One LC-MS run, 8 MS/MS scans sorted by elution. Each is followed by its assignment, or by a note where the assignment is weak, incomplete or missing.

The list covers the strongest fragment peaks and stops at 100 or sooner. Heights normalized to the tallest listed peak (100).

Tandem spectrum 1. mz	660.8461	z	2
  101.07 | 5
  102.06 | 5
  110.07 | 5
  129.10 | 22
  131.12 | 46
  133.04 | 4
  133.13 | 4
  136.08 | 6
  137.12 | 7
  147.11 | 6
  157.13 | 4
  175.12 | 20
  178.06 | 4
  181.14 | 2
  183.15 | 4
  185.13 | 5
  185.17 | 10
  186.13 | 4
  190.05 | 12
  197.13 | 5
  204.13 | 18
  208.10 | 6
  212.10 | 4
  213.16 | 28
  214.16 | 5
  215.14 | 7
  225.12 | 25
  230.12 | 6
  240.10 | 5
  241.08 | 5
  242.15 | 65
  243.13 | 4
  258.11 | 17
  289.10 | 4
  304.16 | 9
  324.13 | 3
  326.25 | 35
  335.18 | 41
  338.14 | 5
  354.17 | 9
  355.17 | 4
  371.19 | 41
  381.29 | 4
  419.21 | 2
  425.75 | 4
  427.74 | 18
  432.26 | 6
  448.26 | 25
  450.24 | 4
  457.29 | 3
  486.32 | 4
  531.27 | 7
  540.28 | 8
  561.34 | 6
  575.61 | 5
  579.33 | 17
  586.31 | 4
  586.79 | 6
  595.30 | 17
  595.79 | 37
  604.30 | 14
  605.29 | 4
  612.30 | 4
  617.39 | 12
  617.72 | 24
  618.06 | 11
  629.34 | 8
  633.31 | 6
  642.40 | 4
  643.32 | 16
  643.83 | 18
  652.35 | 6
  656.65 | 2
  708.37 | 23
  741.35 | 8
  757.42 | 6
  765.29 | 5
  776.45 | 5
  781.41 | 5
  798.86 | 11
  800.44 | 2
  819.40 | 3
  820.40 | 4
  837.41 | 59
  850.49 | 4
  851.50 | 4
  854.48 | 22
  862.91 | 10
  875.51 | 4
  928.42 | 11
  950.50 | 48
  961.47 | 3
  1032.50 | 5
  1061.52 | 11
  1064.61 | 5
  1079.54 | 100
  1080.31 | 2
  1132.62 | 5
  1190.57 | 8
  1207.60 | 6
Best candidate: LQELEEFKER
Est. probability: 65%
Alternatives: LQEIEEFKER 35%
Labelled peaks (first sequence):
101.07,imm(Q)
102.06,imm(E)
175.12,y1
214.16,a2
215.14,internal-EL-CO
225.12,b2-NH3
230.12,internal-QE-CO
240.10,internal-QE-H2O
242.15,b2
243.13,internal-EL
258.11,internal-QE
304.16,y2
354.17,b3-NH3
371.19,b3
419.21,y6++
432.26,y3
531.27,y8-H2O++
540.28,y8++
579.33,y4
595.79,y9-NH3++
604.30,y9++
708.37,y5
819.40,y6-H2O
837.41,y6
950.50,y7
1061.52,y8-H2O
1079.54,y8
1190.57,y9-NH3
1207.60,y9

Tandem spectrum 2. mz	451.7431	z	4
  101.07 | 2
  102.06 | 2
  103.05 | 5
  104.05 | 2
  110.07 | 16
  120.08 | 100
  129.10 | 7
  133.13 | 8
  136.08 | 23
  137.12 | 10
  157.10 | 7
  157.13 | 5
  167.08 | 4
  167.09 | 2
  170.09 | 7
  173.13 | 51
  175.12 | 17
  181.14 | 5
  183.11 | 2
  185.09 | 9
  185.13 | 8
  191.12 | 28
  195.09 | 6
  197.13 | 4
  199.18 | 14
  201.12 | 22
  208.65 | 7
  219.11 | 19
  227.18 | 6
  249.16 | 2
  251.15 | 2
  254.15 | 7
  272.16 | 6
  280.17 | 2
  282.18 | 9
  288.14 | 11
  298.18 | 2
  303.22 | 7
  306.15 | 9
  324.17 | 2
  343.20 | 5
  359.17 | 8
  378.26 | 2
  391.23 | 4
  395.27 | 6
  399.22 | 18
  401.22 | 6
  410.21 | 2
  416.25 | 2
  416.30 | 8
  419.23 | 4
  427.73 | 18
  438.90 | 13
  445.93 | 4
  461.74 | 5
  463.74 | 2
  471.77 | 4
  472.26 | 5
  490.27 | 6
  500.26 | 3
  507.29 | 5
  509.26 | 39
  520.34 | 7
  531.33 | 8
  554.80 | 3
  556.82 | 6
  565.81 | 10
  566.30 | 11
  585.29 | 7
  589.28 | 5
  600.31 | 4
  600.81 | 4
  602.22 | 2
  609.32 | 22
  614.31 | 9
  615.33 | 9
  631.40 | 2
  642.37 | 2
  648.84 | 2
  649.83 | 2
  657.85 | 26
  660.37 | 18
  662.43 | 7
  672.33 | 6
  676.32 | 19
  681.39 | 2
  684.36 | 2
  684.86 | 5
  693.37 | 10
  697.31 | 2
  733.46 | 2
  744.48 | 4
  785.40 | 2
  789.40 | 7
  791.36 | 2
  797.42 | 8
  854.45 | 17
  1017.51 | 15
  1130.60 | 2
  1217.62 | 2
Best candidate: FASIAPSIYGHEDIKR
Est. probability: 99%
Alternatives: none
Elemental formula: C82H126N22O24
Mass error: +6.5 ppm
Matched intensity: 74%
Stretches of unproven order: F1-A2
Labelled peaks:
102.06,imm(E)
110.07,imm(H)
120.08,imm(F)
136.08,imm(Y)
157.10,internal-PS-CO
157.13,internal-IA-CO
167.08,internal-PS-H2O
167.09,internal-GH-CO
173.13,internal-SI-CO
175.12,y1
183.11,internal-SI-H2O
185.09,internal-PS
185.13,internal-IA
191.12,a2
195.09,internal-GH
201.12,internal-SI
208.65,y3++
219.11,b2
254.15,internal-ASI-H2O
272.16,internal-ASI
280.17,internal-PSI-H2O
282.18,internal-IAP
288.14,b3-H2O
298.18,internal-PSI
303.22,y2
306.15,b3
343.20,internal-ASIA
391.23,a4
399.22,y6++
401.22,b4-H2O
416.30,y3
419.23,b4
427.73,y7++
438.90,y11+++
472.26,b5-H2O
490.27,b5
500.26,y8-H2O++
509.26,y8++
531.33,y4
565.81,y9++
566.30,y9++ isotope
600.31,y10-H2O++
600.81,y10-H2O++ isotope
609.32,y10++
642.37,y5-H2O
648.84,y11-H2O++
657.85,y11++
660.37,y5
684.36,y12-H2O++
797.42,y6
854.45,y7
1017.51,y8
1130.60,y9
1217.62,y10

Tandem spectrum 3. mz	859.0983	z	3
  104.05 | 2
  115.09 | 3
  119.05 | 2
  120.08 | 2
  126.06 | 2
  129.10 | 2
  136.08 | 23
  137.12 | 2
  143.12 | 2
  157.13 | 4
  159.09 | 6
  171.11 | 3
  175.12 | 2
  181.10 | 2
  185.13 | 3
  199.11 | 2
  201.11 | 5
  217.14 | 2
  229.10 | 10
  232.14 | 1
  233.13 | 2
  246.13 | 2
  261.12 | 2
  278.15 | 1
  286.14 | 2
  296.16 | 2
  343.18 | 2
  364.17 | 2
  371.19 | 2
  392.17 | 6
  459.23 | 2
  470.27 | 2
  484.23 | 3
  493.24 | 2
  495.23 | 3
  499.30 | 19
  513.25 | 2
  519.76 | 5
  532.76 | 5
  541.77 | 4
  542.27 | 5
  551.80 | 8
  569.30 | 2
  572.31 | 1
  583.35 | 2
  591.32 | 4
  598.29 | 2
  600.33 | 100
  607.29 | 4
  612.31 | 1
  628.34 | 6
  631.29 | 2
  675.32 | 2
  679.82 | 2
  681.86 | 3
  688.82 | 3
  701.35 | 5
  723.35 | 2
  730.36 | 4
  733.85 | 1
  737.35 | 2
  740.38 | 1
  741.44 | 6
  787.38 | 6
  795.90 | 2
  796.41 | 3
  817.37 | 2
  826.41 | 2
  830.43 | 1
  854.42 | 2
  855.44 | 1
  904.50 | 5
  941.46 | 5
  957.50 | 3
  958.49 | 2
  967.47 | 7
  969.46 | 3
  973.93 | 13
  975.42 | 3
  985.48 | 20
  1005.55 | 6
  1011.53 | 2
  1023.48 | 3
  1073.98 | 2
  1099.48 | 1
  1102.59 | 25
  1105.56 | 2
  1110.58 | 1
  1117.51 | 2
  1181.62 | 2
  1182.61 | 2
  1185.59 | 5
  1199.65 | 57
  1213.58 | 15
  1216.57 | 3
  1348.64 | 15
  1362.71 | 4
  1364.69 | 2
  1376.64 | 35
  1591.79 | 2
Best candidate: MLDRDVGPTPMYPPTYLEPGIGR
Est. probability: 99%
Alternatives: none
Elemental formula: C115H179N29O34S2
Mass error: +4.7 ppm
Matched intensity: 80%
Stretches of unproven order: M1-D5, P8-T9, P19-I21
Labelled peaks:
104.05,imm(M)
136.08,imm(Y)
143.12,internal-GI-CO
171.11,internal-GI
175.12,y1
181.10,internal-PT-H2O
199.11,internal-PT
201.11,internal-PM-CO
217.14,a2
229.10,internal-PM
232.14,y2
233.13,internal-YP-CO
261.12,internal-YP
278.15,internal-PTP-H2O
296.16,internal-PTP
392.17,internal-PMY
459.23,internal-YPPT
493.24,b9++
499.30,y5
532.76,b10-H2O++
541.77,b10++
542.27,b10++ isotope
551.80,y10++
572.31,internal-PPTYL
591.32,y11-H2O++
598.29,b11-H2O++
600.33,y11++
607.29,b11++
628.34,y6
631.29,b5
679.82,b12-H2O++
681.86,y12++
688.82,b12++
701.35,internal-PPTYLE
730.36,b6
737.35,b13++
741.44,y7
787.38,b7
795.90,y14++
904.50,y8
967.47,b9-H2O
985.48,b9
1005.55,y9
1102.59,y10
1181.62,y11-H2O
1182.61,y11-NH3
1185.59,a11
1199.65,y11
1213.58,b11
1348.64,a12
1362.71,y12
1376.64,b12

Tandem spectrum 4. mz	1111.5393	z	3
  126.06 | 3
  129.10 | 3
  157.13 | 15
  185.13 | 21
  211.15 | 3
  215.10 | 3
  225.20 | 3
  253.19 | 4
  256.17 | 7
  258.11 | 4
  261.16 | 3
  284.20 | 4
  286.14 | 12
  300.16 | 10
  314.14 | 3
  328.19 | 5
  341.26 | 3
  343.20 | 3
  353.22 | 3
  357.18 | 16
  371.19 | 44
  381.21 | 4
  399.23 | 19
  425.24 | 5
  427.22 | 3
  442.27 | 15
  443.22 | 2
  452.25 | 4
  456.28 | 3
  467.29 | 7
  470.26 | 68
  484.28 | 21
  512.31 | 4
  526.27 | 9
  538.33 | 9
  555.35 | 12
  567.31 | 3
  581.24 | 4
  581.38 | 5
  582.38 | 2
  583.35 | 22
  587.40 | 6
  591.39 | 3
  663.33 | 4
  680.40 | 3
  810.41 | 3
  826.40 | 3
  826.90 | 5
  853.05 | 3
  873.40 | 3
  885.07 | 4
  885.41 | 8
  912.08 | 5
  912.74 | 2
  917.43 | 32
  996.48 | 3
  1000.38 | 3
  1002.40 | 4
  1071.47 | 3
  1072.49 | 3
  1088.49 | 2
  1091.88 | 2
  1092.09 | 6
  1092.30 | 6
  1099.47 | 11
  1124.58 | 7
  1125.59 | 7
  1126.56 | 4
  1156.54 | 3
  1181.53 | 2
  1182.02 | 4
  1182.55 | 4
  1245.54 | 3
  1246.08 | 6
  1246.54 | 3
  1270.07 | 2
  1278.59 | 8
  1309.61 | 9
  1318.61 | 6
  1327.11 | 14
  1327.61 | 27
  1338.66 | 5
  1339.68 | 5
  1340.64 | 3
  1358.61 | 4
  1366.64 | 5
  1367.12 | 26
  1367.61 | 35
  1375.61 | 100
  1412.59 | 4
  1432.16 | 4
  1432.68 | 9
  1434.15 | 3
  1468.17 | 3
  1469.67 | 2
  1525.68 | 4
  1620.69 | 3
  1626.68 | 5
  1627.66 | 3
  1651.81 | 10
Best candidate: AIVDALPPPC[Carbamidomethyl]ESAC[Carbamidomethyl]TVPTDVDKWFHHQKN
Est. probability: 99%
Alternatives: none
Elemental formula: C147H222N40O45S2
Mass error: +6.2 ppm
Matched intensity: 57%
Stretches of unproven order: A1-I2, P9-V16, P17-D19, V20-D21, H26-Q27, K28-N29
Labelled peaks:
157.13,a2
185.13,b2
211.15,internal-LP
215.10,internal-VD
261.16,y2
284.20,b3
286.14,internal-VDA
300.16,internal-DAL
314.14,internal-PTD
328.19,internal-IVD
343.20,internal-VDK
381.21,b4-H2O
399.23,b4
442.27,a5
452.25,b5-H2O
470.26,b5
526.27,y4
555.35,a6
581.24,internal-PPPC[Carbamidomethyl]E
583.35,b6
663.33,y5
680.40,b7
810.41,y6
826.40,y13++
826.90,y13++ isotope
996.48,y7
1124.58,y8
1125.59,y8 isotope
1270.07,y21-NH3++
1278.59,y21++
1318.61,y22-NH3++
1327.11,y22++
1327.61,y22++ isotope
1338.66,y10
1366.64,y23-H2O++
1367.12,y23-NH3++
1375.61,y23++
1432.16,y24++
1432.68,y24++ isotope
1651.81,y13

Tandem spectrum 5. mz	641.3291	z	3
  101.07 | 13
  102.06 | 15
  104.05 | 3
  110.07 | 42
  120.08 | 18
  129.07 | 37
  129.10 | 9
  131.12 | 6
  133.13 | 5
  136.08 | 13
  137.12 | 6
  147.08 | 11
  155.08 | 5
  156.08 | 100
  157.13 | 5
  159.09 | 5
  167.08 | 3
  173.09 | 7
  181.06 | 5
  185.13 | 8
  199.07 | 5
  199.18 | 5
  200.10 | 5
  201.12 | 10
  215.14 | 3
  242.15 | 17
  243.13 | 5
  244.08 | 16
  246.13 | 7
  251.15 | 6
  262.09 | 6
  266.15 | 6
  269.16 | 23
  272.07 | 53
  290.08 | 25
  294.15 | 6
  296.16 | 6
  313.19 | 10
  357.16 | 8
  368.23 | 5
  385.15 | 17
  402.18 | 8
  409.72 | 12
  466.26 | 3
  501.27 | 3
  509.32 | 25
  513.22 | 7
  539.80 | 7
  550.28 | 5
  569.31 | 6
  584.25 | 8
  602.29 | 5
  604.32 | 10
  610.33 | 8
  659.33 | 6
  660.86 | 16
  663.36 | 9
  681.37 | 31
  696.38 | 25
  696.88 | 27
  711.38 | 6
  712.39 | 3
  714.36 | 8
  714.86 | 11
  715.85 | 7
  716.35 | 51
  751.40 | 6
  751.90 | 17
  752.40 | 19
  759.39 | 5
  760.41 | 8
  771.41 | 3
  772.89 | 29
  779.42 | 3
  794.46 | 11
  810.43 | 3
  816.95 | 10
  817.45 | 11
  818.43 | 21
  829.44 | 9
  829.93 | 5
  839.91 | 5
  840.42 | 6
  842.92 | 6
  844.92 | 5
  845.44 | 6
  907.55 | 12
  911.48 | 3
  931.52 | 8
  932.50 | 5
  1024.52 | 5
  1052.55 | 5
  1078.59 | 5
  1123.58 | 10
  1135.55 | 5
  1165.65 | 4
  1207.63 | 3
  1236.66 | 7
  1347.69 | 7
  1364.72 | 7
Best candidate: EC[Carbamidomethyl]LQALEFLHANQVIH
Est. probability: 99%
Alternatives: none
Elemental formula: C85H132N24O25S
Mass error: +7.2 ppm
Matched intensity: 57%
Stretches of unproven order: E1-C2, N12-Q13
Labelled peaks:
101.07,imm(Q)
102.06,a1
110.07,imm(H)
120.08,imm(F)
156.08,y1
157.13,internal-AL-CO
185.13,internal-AL
200.10,internal-QA
215.14,internal-LE-CO
242.15,internal-LQ
243.13,internal-LE
251.15,y2-H2O
262.09,a2
269.16,y2
272.07,b2-H2O
290.08,b2
313.19,internal-LQA
368.23,y3
385.15,b3-H2O
402.18,internal-C[Carbamidomethyl]LQ
409.72,y7++
466.26,y8++
513.22,b4-H2O
539.80,y9++
584.25,b5-H2O
604.32,y10++
610.33,y5
660.86,y11++
681.37,y6
696.38,y12++
696.88,y12++ isotope
751.40,y13-H2O++
751.90,y13-NH3++
752.40,y13-NH3++ isotope
760.41,y13++
816.95,y14++
817.45,y14++ isotope
818.43,y7
931.52,y8
1078.59,y9
1207.63,y10

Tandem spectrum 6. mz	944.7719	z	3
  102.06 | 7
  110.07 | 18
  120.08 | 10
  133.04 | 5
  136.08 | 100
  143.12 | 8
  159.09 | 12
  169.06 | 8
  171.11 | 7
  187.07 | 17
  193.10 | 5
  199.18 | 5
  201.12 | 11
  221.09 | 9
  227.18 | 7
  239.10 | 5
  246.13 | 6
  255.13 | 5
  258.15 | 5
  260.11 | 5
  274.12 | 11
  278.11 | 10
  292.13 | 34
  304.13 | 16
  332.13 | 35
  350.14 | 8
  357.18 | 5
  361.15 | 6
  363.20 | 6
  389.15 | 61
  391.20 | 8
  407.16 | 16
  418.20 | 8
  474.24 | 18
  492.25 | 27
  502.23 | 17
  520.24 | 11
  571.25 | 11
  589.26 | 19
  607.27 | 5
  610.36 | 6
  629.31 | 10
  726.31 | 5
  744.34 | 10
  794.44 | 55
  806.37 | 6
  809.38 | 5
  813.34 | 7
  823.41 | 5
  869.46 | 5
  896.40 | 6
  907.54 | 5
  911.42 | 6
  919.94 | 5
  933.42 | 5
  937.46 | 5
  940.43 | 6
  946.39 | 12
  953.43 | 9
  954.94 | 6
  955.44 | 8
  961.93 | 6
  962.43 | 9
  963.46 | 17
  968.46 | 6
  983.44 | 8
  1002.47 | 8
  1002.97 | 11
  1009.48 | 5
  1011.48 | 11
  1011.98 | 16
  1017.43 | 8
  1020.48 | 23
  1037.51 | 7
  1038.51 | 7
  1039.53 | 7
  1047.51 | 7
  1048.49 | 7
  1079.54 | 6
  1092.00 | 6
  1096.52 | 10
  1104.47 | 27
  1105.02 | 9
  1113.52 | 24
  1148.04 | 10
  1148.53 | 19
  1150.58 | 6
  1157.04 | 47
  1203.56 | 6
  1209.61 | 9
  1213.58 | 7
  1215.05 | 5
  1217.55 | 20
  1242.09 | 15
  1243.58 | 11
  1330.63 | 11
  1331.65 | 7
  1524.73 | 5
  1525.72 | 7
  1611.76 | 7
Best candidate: EGYGLSWNSNLSGHLLSASDDHTVC[Carbamidomethyl]L
Est. probability: 99%
Alternatives: none
Elemental formula: C121H182N34O43S
Mass error: +4.2 ppm
Matched intensity: 71%
Stretches of unproven order: E1-G2, N10-L11, G13-H14, S19-D20, C25-L26
Labelled peaks:
102.06,a1
110.07,imm(H)
133.04,imm(C(cam))
136.08,imm(Y)
143.12,internal-GL-CO
159.09,imm(W)
169.06,b2-H2O
171.11,internal-GL
187.07,b2
193.10,internal-GY-CO
199.18,internal-LL-CO
201.12,internal-LS
221.09,internal-GY
227.18,internal-LL
258.15,internal-GLS
260.11,internal-VC[Carbamidomethyl]
274.12,y2-H2O
278.11,internal-GYG
292.13,y2
332.13,b3-H2O
350.14,b3
361.15,internal-TVC[Carbamidomethyl]
389.15,b4-H2O
391.20,y3
407.16,b4
474.24,y4-H2O
492.25,y4
502.23,b5-H2O
520.24,b5
589.26,b6-H2O
607.27,b6
629.31,y5
744.34,y6
806.37,y15++
911.42,y17-NH3++
919.94,y17++
946.39,y8
954.94,y18-NH3++
955.44,y18-NH3++ isotope
963.46,y18++
1011.48,y19-H2O++
1011.98,y19-NH3++
1017.43,y9
1020.48,y19++
1104.47,y10
1105.02,y20-NH3++
1113.52,y20++
1148.04,y21-H2O++
1148.53,y21-NH3++
1157.04,y21++
1203.56,b11-H2O
1213.58,y22++
1217.55,y11
1242.09,y23++
1330.63,y12
1524.73,y14
1525.72,y14 isotope
1611.76,y15

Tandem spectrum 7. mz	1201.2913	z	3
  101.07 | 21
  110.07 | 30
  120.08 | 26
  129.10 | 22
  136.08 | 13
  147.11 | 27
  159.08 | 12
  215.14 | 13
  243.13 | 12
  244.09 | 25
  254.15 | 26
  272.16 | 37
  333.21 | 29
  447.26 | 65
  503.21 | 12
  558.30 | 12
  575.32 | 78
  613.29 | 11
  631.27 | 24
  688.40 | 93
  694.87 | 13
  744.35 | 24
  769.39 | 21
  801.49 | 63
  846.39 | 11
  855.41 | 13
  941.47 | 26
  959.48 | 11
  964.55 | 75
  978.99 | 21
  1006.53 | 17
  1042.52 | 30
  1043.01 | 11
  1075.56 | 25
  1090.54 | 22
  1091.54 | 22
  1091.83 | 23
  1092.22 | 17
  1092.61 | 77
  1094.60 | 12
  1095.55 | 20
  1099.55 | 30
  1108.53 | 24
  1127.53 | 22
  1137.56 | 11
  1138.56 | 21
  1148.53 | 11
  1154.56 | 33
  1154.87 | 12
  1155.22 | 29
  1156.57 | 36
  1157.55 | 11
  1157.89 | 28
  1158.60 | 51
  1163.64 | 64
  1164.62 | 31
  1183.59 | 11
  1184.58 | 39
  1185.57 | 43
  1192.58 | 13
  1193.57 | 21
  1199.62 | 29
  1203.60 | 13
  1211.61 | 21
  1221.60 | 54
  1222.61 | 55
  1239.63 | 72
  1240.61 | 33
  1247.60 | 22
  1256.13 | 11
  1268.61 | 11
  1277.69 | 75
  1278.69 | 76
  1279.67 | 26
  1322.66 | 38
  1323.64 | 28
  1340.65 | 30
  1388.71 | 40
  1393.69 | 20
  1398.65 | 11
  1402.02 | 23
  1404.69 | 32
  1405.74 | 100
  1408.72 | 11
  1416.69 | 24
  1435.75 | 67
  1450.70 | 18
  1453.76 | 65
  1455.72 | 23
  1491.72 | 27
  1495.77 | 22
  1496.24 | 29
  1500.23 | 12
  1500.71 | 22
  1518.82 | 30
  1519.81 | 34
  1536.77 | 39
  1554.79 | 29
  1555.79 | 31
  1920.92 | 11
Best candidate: EPLEGSEDRIITITGTQDQIQNAQYLLQNSVK
Est. probability: 98%
Alternatives: none
Elemental formula: C154H253N43O56
Mass error: +6.9 ppm
Matched intensity: 57%
Stretches of unproven order: E1-S6, E7-I11, T12-I13, G15-Q19, S30-V31
Labelled peaks:
101.07,imm(Q)
129.10,y1-H2O
136.08,imm(Y)
147.11,y1
159.08,internal-TG
215.14,internal-IT
243.13,internal-LE
244.09,internal-QD
254.15,internal-ITG-H2O
272.16,internal-ITG
333.21,y3
447.26,y4
558.30,y5-NH3
575.32,y5
613.29,b6
688.40,y6
694.87,y12-NH3++
769.39,b14-NH3++
801.49,y7
964.55,y8
1042.52,b19++
1090.54,b20-NH3++
1092.61,y9
1108.53,b10-H2O
1154.56,b21-NH3++
1163.64,y10
1221.60,b11-H2O
1222.61,b11-NH3
1239.63,b11
1277.69,y11
1278.69,y11 isotope
1322.66,b12-H2O
1323.64,b12-NH3
1388.71,y12-NH3
1405.74,y12
1435.75,b13-H2O
1453.76,b13
1518.82,y13
1519.81,y13 isotope
1554.79,b14
1555.79,b14 isotope

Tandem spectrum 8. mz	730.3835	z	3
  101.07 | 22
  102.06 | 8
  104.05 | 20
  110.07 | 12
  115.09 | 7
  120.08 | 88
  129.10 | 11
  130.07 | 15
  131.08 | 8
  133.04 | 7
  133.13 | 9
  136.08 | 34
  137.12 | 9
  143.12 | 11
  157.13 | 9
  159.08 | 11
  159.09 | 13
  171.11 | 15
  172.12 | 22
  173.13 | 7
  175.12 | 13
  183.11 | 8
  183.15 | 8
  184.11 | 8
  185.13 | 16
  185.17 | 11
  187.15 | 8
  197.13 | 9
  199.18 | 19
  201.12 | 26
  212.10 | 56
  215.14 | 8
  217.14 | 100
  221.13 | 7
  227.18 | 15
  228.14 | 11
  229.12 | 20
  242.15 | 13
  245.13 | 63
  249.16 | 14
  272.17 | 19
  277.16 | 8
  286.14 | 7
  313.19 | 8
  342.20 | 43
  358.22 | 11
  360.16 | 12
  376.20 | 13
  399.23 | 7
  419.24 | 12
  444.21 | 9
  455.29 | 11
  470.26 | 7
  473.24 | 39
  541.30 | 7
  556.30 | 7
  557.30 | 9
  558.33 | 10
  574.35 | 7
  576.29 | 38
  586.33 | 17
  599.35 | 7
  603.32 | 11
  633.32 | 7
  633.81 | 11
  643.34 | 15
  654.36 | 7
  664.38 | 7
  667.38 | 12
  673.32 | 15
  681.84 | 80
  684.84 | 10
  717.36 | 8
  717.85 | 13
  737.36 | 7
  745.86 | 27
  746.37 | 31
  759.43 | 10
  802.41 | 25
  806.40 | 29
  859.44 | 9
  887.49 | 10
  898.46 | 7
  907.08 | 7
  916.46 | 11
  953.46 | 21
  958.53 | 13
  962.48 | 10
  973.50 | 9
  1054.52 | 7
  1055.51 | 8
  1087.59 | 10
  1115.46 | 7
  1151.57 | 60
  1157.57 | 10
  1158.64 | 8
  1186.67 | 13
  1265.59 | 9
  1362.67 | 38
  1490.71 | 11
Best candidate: MLLDLLGAPNPTFYSHFPR
Est. probability: 99%
Alternatives: none
Elemental formula: C103H153N25O26S
Mass error: +6.7 ppm
Matched intensity: 67%
Stretches of unproven order: M1-L2
Labelled peaks:
104.05,imm(M)
110.07,imm(H)
120.08,imm(F)
136.08,imm(Y)
143.12,internal-LG-CO
171.11,internal-LG
175.12,y1
184.11,internal-PN-CO
199.18,internal-LL-CO
201.12,internal-LD-CO
212.10,internal-PN
217.14,a2
227.18,internal-LL
229.12,internal-LD
242.15,internal-LGA
245.13,b2
272.17,y2
342.20,internal-LLD
358.22,b3
399.23,internal-DLLG
419.24,y3
455.29,internal-LLDL
473.24,b4
556.30,y4
576.29,y9++
586.33,b5
633.32,y10++
643.34,y5
673.32,y11-NH3++
681.84,y11++
717.36,y12++
717.85,y12++ isotope
737.36,y13-NH3++
745.86,y13++
746.37,y13++ isotope
802.41,y14++
806.40,y6
916.46,y16++
953.46,y7
1054.52,y8
1055.51,y8 isotope
1151.57,y9
1362.67,y11
1490.71,y13

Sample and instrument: Material from Homo sapiens was analysed. Experimental condition: extract: whole proteome; method: triplex SILAC (light/medium/heavy), basic reversed-phase fractionation, Q Exactive; silac mix: light DMSO, medium lenalidomide 1 uM, heavy lenalidomide 10 uM; fraction: 13. Fragmentation: HCD.